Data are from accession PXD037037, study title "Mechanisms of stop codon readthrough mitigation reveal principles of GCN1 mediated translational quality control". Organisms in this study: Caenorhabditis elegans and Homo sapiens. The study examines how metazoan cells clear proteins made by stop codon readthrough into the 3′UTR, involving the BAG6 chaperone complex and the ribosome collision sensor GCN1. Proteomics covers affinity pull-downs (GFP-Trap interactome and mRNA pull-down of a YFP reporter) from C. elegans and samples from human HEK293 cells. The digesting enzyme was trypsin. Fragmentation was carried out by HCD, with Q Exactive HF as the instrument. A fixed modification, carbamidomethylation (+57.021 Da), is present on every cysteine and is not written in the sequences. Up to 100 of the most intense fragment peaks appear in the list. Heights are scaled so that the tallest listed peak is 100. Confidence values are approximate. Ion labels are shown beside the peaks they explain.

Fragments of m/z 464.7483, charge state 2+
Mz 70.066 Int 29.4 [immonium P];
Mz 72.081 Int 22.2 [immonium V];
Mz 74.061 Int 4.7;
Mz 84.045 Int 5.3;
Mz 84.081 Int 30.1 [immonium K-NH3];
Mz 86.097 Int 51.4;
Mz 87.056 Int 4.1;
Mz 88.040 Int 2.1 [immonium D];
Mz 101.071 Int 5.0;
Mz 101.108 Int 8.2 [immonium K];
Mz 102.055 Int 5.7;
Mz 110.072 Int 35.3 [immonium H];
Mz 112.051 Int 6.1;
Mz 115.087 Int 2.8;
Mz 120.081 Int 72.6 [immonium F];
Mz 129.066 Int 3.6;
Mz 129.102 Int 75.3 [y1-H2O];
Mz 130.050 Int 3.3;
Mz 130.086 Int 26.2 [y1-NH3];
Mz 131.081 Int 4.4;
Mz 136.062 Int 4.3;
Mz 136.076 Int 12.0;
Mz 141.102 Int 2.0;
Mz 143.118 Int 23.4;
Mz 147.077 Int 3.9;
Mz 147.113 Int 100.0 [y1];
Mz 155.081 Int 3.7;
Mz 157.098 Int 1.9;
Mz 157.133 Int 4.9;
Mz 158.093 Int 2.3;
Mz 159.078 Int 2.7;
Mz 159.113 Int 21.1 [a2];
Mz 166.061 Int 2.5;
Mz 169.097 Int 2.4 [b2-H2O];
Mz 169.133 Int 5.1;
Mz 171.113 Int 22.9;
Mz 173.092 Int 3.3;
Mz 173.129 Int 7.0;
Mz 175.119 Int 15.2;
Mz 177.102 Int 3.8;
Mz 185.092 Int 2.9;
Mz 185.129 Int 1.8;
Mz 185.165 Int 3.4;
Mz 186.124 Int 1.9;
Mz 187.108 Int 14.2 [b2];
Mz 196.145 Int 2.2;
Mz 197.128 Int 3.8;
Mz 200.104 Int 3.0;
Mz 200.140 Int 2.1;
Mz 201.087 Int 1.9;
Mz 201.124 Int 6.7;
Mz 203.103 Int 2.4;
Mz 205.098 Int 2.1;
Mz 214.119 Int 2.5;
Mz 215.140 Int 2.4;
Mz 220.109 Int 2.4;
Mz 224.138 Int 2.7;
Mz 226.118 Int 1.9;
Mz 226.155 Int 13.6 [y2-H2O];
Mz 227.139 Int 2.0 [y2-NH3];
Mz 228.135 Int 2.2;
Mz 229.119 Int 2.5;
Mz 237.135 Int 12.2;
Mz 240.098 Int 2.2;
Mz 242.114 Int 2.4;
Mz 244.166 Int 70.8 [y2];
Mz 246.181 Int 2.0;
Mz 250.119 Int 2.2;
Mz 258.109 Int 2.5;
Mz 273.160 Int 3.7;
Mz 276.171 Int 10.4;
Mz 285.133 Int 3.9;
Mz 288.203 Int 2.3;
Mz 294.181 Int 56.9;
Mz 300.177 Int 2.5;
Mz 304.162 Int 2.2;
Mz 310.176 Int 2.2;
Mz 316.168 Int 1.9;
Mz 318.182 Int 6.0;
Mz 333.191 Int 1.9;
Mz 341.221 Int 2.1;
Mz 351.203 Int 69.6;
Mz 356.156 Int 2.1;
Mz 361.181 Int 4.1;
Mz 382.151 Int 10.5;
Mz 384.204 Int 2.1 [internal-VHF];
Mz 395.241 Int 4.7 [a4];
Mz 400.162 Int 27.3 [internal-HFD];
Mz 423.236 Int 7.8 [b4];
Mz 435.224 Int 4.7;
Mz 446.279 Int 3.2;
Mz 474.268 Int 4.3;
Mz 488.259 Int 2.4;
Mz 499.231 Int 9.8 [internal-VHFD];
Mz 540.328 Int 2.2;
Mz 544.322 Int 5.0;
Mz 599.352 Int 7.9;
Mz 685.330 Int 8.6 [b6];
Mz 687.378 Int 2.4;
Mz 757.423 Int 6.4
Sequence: SVVHFDPK [95%]
Modified residues: none; Molecular formula: C43H65N11O12; Monoisotopic mass: 927.4814 Da; Mass error: +0.7 ppm; Intensity explained: 53%; Backbone bonds with an ion: 4 of 7; Protein's organism: Caenorhabditis elegans; Precursor neutral mass: 927.482 Da